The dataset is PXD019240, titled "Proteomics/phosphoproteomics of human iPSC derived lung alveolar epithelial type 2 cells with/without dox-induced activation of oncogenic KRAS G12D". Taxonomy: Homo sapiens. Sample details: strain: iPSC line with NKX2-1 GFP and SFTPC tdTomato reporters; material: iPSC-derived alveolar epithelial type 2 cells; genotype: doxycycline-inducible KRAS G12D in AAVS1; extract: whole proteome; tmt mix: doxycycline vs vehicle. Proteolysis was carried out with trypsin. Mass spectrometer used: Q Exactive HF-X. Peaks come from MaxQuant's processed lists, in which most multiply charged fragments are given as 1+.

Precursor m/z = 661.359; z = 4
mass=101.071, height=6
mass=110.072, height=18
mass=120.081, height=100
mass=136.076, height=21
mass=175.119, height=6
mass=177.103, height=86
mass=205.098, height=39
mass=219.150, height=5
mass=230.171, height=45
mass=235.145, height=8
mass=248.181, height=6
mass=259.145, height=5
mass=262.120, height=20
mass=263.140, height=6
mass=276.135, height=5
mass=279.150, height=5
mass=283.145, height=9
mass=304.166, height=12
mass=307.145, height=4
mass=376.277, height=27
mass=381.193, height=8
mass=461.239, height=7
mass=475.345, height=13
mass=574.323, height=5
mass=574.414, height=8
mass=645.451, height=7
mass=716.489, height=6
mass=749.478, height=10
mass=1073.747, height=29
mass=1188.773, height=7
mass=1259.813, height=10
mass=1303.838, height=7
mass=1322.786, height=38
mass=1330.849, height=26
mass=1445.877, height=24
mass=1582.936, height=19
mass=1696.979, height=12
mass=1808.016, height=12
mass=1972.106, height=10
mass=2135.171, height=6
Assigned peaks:
376.277	y1 +K(tmt)
475.345	y2 +V
574.414	y3 +V
645.451	y4 +A
716.489	y5 +A
1073.747	y6 +K(tmt)
1188.773	y7 +D
1259.813	y8 +A
1330.849	y9 +A
1445.877	y10 +D
1582.936	y11 +H
1696.979	y12 +N
1972.106	y14 +FQ
2135.171	y15 +Y
205.098	b2 +GF
262.120	b3 +G
1808.016	y13-NH3
177.103	a2
235.145	int(VY-CO)
263.140	int(VY)
276.135	int(FQ)
304.166	int(GFV)
101.071	immonium Q
110.072	immonium H
120.081	immonium F
136.076	immonium Y
230.171	cleaved tag
Potential peptides:
1. GFGFVYFQNHDAADK(tmt)AAVVK(tmt), 0.99
Calculated monoisotopic mass: 2641.4059 Da | Explained intensity: 84% | Backbone bonds with an ion: 16 of 19 | From protein: Heterogeneous nuclear ribonucleoprotein A0 (HNRNPA0, Q13151) | Position in protein: 140-159 | Organism: Homo sapiens | Observed mass: 2641.407 Da